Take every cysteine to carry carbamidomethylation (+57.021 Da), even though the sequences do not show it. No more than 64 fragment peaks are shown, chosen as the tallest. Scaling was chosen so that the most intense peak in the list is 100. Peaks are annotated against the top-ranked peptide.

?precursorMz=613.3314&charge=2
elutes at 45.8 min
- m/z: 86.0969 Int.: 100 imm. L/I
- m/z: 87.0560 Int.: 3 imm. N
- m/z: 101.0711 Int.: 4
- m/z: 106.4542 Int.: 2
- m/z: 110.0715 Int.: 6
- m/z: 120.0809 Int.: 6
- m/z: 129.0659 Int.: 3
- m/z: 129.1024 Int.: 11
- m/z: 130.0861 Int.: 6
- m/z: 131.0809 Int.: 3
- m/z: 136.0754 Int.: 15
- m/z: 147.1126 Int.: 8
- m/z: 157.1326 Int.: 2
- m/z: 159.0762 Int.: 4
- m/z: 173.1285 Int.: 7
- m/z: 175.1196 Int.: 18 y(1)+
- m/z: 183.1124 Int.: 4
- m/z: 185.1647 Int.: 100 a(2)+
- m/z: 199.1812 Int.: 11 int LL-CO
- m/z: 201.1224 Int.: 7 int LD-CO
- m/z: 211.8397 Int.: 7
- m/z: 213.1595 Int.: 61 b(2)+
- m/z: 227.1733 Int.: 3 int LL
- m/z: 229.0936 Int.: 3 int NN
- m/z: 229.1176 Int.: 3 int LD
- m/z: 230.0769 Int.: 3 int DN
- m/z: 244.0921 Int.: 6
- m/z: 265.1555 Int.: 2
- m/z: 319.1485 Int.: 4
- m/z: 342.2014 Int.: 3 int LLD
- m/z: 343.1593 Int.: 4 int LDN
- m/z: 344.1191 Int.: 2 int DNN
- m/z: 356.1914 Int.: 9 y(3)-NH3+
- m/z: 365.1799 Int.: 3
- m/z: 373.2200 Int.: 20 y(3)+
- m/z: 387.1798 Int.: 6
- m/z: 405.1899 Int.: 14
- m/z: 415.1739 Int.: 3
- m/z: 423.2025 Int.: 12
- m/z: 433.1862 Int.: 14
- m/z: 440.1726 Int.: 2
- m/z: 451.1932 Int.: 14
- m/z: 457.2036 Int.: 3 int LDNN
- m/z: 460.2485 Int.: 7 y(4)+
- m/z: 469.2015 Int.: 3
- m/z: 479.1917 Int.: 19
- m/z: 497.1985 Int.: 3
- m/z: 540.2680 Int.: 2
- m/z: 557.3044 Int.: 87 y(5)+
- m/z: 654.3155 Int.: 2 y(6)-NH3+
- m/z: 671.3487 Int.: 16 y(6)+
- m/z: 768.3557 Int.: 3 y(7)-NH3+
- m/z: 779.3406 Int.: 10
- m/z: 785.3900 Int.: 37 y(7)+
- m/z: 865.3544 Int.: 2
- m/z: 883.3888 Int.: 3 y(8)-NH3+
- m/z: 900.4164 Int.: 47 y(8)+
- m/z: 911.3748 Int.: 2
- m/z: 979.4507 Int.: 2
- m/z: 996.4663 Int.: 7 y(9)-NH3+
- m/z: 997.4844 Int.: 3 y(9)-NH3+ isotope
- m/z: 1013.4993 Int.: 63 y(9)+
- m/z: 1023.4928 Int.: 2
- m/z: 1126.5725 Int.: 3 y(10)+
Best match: VLLDNNPSPTR
Posterior probability: 0.99
Other possibilities: n/a
Mods: none
Chemical formula: C52H88N16O18
Theoretical neutral mass: 1224.6463 Da
Mass error: +1.6 ppm
Intensity explained: 75%
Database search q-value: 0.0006
Order not fixed by the main ion series: P9-T10

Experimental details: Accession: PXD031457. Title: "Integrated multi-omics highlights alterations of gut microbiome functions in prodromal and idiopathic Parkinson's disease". Conditions of this sample: organism: human gut metagenome; material: feces. Digestion of the proteins employed trypsin. Instrument: Q Exactive HF.